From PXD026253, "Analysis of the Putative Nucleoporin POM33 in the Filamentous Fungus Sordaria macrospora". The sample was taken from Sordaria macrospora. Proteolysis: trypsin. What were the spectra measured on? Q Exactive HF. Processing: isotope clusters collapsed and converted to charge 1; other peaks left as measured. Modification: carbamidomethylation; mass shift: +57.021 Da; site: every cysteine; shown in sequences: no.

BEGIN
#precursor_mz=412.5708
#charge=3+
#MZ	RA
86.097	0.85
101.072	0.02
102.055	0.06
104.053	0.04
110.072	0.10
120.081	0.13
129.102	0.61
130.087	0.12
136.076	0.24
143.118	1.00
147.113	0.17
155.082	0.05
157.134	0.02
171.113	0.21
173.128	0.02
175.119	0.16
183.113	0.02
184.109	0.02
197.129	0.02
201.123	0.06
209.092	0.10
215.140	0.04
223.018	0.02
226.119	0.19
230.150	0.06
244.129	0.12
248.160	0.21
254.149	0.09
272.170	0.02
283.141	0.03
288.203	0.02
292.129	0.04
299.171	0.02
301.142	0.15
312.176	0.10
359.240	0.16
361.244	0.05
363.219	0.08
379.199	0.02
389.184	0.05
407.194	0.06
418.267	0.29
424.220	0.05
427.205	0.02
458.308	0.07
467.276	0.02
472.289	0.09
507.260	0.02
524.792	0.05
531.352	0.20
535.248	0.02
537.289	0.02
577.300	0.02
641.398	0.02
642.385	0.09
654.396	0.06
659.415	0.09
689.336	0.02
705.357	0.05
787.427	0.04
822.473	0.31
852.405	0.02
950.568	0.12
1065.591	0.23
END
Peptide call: GLDKYQLGLTK
Conf.: 0.99
Theoretical neutral mass: 1234.6921 Da | Bonds covered: 9 of 10 | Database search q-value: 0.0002 | Observed mass: 1234.691 Da
Explained peaks: a2 (143.118) | imm L/I (86.097) | y1-H2O (129.102) | y7 (822.473) | y4 (418.267) | imm Y (136.076) | y9 (1065.591) | y2 (248.160) | b2 (171.113) | y5 (531.352) | y1 (147.113) | y1-NH3 (130.087) | internal-DK (244.129) | y8 (950.568) | y6 (659.415) | y6-NH3 (642.385) | internal-DKY (407.194) | y2-H2O (230.150) | y4-NH3^2+ (201.123) | b6 (705.357) | y3 (361.244) | y9-NH3^2+ (524.792) | internal-LT (215.140) | internal-YQ (292.129) | internal-LT-H2O (197.129) | internal-DKYQ (535.248) | b5 (577.300) | y6-H2O (641.398) | imm Q (101.072) | internal-QLG (299.171) | y8-NH3^2+ (467.276)